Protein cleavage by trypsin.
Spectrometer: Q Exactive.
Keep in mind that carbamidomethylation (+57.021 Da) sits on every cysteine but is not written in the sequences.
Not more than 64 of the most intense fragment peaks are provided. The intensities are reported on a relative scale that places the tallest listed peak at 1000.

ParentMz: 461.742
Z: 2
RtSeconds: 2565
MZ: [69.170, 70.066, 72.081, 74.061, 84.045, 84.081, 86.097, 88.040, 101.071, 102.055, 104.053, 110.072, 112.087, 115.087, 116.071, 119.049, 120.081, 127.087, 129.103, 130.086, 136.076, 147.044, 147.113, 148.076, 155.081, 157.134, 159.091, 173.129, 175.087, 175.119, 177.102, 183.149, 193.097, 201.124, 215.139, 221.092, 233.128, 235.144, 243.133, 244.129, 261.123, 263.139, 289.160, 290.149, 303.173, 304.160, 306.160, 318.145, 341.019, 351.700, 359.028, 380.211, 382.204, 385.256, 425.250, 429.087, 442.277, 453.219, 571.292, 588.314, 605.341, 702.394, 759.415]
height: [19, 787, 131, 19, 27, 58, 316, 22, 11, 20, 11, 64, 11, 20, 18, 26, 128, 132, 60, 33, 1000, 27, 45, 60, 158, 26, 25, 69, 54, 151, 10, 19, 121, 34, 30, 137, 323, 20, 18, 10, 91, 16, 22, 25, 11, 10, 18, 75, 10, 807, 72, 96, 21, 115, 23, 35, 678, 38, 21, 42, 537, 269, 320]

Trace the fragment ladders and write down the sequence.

For the precursor at m/z 461.742 in charge state 2+, the neutral mass is 921.469 Da.

Reading from the C-terminal end, the y series starts at water plus a proton (19.018):
y1 175.119: +156.101 = R
y3 385.256: +210.137 = a gap, perhaps L/I + P
y4 442.277: +57.021 = G
y5 605.341: +163.064 = Y
y6 702.394: +97.053 = P
y7 759.415: +57.021 = G
Going from the last y ion to the whole peptide (MH+): 163.06 = Y

b ladder from the N-terminus, baseline proton = 1.007:
b2 221.092: +220.085 = a gap, perhaps G + Y
b3 318.145: +97.053 = P

The steps fix YGPYG[gap 210.137]R, where a mass stands for residues that they leave open.

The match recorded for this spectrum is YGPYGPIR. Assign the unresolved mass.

Gap 210.137 -> PI (210.137)
The whole peptide comes to 921.471 Da, against 921.469 measured.

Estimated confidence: confident
Assignments:
Imm-P: 70.066
Imm-L/I: 86.097
Imm-R-NH3: 112.087
GP-CO internal: 127.087
Imm-Y: 136.076
GP internal: 155.081
y(1): 175.119
a(2): 193.097
b(2): 221.092
PY-CO internal: 233.128
PY internal: 261.123
a(3): 290.149
y(5)(2+): 303.173
b(3): 318.145
y(6)(2+): 351.700
y(7)(2+): 380.211
y(3): 385.256
y(4)-NH3: 425.250
y(4): 442.277
y(5)-NH3: 588.314
y(5): 605.341
y(6): 702.394
y(7): 759.415